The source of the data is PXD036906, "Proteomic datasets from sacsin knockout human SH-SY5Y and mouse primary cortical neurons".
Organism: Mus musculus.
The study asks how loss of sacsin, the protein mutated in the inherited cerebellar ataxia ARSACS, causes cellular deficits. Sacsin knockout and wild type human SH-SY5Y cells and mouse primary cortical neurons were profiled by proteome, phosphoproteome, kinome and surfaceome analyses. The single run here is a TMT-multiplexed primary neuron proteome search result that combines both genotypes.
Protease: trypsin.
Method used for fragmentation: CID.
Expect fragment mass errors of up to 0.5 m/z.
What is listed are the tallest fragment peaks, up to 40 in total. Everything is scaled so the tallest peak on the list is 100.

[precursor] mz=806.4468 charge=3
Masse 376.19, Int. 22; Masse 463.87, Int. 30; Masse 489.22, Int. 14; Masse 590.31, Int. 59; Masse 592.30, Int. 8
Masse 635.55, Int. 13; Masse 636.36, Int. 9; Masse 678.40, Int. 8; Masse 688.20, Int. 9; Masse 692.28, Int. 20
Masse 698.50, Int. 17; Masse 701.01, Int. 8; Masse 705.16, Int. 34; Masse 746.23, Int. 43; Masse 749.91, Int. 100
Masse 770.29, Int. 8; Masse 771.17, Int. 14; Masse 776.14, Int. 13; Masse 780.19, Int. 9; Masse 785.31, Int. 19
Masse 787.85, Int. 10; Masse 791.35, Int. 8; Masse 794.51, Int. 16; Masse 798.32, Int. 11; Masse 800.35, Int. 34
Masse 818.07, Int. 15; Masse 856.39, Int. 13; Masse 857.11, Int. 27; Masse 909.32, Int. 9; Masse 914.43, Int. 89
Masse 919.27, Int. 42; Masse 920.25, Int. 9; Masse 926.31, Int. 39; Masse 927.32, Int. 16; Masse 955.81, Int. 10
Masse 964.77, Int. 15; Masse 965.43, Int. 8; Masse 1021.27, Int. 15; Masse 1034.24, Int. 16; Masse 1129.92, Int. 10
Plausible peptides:
#1 [+229.1629]-RWILQPC[+57.0215]SLDDVDTLK[+229.1629] | almost certain
Modified residues: a TMT 6/10/11-plex tag on the N-terminus, carbamidomethylation on C7 and a TMT 6/10/11-plex tag on K16; Elemental formula: C102[13C]8H179N25[15N]2O31S; Calculated mass: 2416.3190 Da; Matched intensity: 81%; Bond coverage: 10 of 15; Organism: Mus musculus
Peak identities: 376.19 y1+, 489.22 y2+, 590.31 y3+, 705.16 y4+, 919.27 y6+, 1034.24 y7+, 746.23 y11++, 798.32 b4+, 926.31 b5+, 463.87 b5++, 592.30 b7++, 635.55 b8++, 692.28 b9++, 749.91 b10++, 857.11 b12++, 914.43 b13++, 964.77 b14++, 1021.27 b15++, 688.20 y4-NH3+, 780.19 b4-H2O+, 909.32 b5-NH3+, 955.81 b14-H2O++, 770.29 a4+, 800.35 prec-H2O+++, 920.25 y6+ isotope, 927.32 b5+ isotope